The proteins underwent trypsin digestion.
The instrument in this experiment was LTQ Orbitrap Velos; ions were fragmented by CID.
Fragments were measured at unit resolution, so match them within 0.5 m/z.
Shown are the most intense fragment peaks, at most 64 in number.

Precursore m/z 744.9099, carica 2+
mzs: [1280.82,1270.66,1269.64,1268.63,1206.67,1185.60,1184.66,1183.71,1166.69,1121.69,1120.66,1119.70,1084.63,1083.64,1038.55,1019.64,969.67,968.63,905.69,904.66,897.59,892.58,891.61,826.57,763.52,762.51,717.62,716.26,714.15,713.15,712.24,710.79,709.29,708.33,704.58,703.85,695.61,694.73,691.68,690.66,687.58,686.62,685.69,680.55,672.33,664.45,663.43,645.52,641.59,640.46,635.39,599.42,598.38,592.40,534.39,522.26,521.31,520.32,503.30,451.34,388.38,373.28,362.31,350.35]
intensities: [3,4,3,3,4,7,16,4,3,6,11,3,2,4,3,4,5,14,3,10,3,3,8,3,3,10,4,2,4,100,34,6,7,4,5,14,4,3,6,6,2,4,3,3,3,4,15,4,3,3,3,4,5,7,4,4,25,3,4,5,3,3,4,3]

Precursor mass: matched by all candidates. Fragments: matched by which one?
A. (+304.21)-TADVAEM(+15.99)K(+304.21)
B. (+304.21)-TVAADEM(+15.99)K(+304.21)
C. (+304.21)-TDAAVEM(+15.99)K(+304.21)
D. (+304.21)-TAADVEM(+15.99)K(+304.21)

Candidate C. In terms of matched b and y ions, the counts are 9 for A, 6 for B, 12 for C and 8 for D.

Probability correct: 0.99
Matched peaks: 451.34 -> y1; 598.38 -> y2; 826.57 -> y4; 897.59 -> y5; 968.63 -> y6; 1083.64 -> y7; 521.31 -> b2; 592.40 -> b3; 663.43 -> b4; 762.51 -> b5; 891.61 -> b6; 1038.55 -> b7; 503.30 -> b2-H2O; 635.39 -> a4; 522.26 -> b2 iso1; 664.45 -> b4 iso1; 763.52 -> b5 iso1; 892.58 -> b6 iso1; 969.67 -> y6 iso1; 1084.63 -> y7 iso1